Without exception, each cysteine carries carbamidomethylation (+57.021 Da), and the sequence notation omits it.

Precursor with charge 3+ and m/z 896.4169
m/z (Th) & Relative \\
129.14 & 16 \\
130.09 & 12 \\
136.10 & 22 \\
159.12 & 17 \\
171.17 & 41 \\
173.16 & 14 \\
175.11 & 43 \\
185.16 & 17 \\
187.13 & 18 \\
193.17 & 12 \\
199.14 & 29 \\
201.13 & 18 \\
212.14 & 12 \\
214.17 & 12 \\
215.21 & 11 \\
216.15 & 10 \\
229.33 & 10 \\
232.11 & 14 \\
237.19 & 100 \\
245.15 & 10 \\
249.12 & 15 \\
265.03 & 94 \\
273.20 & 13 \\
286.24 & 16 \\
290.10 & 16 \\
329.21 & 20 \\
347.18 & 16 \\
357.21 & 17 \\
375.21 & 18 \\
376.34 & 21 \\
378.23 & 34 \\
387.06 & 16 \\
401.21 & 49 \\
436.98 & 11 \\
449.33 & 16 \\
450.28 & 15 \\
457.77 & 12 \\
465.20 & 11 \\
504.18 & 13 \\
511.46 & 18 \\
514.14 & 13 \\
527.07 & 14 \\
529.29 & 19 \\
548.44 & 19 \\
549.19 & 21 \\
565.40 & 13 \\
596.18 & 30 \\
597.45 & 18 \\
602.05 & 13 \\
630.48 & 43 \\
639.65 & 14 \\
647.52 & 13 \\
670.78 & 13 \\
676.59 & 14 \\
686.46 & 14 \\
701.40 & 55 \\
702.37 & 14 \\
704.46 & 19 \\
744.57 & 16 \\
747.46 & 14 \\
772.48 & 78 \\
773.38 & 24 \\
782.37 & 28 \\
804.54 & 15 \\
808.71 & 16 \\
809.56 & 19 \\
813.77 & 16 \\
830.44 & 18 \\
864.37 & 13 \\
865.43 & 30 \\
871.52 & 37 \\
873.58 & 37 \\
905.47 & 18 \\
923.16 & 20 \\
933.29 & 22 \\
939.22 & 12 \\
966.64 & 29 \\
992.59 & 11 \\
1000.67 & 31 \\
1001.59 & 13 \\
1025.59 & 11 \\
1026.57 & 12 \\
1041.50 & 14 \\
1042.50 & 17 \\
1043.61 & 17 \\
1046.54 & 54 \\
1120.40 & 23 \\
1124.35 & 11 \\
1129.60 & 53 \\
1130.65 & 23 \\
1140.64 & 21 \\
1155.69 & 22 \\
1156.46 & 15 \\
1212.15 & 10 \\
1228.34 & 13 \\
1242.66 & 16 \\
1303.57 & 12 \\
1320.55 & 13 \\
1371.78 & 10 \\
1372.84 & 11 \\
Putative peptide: TYLAM(ox)CSVEGGMEIEEVAATKPER
Confidence: high
Modifications: oxidation on M5 | Molecular formula: C112H183N29O41S3 | Precursor mass error: +0.0 ppm | Backbone bonds with an ion: 18 of 23 | Source protein: Succinate--CoA ligase [ADP-forming] subunit beta (sucC, A0R3M4) | Position in protein: 112-135
Peak identities:
ion	m/z
imm Y	136.10
y(1)	175.11
y(3)^2	201.13
a(2)	237.19
b(2) or y(4)^2	265.03
b(3)	378.23
y(3)	401.21
b(4)	449.33
y(4)	529.29
y(5)	630.48
y(12)^2	686.46
y(6)	701.40
y(6) iso1	702.37
y(7)	772.48
y(7) iso1	773.38
y(8)	871.52
y(16)^2	873.58
y(17)^2	923.16
y(18)^2	966.64
y(9)	1000.67
y(9) iso1	1001.59
y(19)^2	1046.54
y(10)	1129.60
y(10) iso1	1130.65
y(21)^2	1155.69
y(22)^2	1212.15
y(11)	1242.66
y(12)	1371.78

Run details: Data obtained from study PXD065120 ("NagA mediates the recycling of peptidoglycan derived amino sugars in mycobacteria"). The origin of the sample is Mycolicibacterium smegmatis. Cells grown in 7H9 to OD600 0.8, lysed by lysozyme, bead-beating and sonication; proteins run briefly on SDS-PAGE, in-gel trypsin digestion; nanoLC on Orbitrap Fusion, HCD, label-free. Sample conditions: material: whole cells; medium: Middlebrook 7H9; time: mid-exponential phase (OD600 0.8); genotype: wild type. Cleaved with trypsin. The spectra were recorded on Orbitrap Fusion. MS2 resolution: low (0.5 m/z tolerance).